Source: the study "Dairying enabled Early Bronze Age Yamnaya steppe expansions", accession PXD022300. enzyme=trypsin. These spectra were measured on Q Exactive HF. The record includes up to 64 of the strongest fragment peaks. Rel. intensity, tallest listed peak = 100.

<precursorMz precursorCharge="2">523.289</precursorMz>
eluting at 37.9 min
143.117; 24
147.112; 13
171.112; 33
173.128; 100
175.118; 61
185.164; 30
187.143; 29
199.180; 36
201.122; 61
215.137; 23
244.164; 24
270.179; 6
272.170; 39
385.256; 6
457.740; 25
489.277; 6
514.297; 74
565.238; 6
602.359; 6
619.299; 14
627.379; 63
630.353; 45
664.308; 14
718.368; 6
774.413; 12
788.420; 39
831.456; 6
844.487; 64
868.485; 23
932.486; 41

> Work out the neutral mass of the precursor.
1044.563 Da. Working: subtract the proton mass 1.00728 from the m/z, then multiply by 2.

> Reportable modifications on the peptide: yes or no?
Yes. To be listed: oxidation on M4.

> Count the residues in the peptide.
9 residues long.

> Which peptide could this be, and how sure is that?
{"IGTM[Oxidation]IELPR": 0.99}

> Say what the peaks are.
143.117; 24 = a2
147.112; 13 = unassigned
171.112; 33 = b2
173.128; 100 = unassigned
175.118; 61 = y1
185.164; 30 = unassigned
187.143; 29 = unassigned
199.180; 36 = unassigned
201.122; 61 = unassigned
215.137; 23 = unassigned
244.164; 24 = a3
270.179; 6 = unassigned
272.170; 39 = y2
385.256; 6 = y3
457.740; 25 = y8-H2O²⁺
489.277; 6 = unassigned
514.297; 74 = y4
565.238; 6 = unassigned
602.359; 6 = unassigned
619.299; 14 = unassigned
627.379; 63 = y5
630.353; 45 = unassigned
664.308; 14 = unassigned
718.368; 6 = unassigned
774.413; 12 = b7
788.420; 39 = unassigned
831.456; 6 = unassigned
844.487; 64 = unassigned
868.485; 23 = y8-CH4SO
932.486; 41 = y8

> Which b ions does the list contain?
b2 and b7.

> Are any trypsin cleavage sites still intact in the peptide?
Zero missed sites.

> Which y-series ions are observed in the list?
y1, y2, y3, y4, y5 and y8.

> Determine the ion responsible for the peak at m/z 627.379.
The peak at m/z 627.379 is assigned to y5, which represents the last 5 residues (IELPR), charge 1+.